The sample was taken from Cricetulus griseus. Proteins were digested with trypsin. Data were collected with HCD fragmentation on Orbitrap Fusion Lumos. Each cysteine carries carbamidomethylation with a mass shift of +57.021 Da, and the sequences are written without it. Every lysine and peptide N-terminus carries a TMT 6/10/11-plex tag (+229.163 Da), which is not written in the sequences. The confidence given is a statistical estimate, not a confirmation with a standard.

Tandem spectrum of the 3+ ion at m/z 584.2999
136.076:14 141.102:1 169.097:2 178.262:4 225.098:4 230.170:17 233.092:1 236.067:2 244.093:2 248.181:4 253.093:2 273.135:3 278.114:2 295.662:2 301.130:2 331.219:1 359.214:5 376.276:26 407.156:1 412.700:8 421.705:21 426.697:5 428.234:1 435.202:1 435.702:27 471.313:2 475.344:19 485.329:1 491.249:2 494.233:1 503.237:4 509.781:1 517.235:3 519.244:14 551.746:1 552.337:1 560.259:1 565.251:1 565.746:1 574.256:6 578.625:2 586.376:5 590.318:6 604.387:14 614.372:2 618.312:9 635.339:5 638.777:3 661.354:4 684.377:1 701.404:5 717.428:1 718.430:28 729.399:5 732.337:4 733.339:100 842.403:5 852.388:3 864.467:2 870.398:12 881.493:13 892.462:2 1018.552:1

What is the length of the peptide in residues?
Residue count: 10.

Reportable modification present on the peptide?
No reportable modification.

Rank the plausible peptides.
ECVDHYNEVK (very strong)

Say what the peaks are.
376.28 -> y1+; 475.34 -> y2+; 604.39 -> y3+; 718.43 -> y4+; 881.49 -> y5+; 1018.55 -> y6+; 509.78 -> y6++; 359.21 -> b1+; 519.24 -> b2+; 618.31 -> b3+; 733.34 -> b4+; 870.40 -> b5+; 435.70 -> b5++; 517.24 -> b6++; 574.26 -> b7++; 638.78 -> b8++; 586.38 -> y3-H2O+; 701.40 -> y4-NH3+; 864.47 -> y5-NH3+; 852.39 -> b5-H2O+; 426.70 -> b5-H2O++; 565.25 -> b7-H2O++; 565.75 -> b7-NH3++; 331.22 -> a1+; 491.25 -> a2+; 590.32 -> a3+; 842.40 -> a5+; 578.63 -> precursor-NH3+++; 225.10 -> internal DH-CO; 244.09 -> internal NE; 253.09 -> internal DH; 273.14 -> internal HY-CO; 278.11 -> internal YN; 301.13 -> internal HY; 407.16 -> internal YNE; 136.08 -> Y immonium; 230.17 -> whole tag

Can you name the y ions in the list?
y1, y2, y3, y4, y5 and y6.

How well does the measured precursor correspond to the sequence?
The error is +1.0 ppm, given a calculated m/z of 584.2993.

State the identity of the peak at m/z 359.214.
Ion: b1+. m/z: 359.214. Corresponds to the first residue (E), charge 1+.

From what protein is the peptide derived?
NADH dehydrogenase [ubiquinone] 1 alpha subcomplex subunit 10, mitochondrial (Ndufa10, A0A9J7FAQ6), residues 182 to 191; the same sequence is also encoded elsewhere (other genes: 1).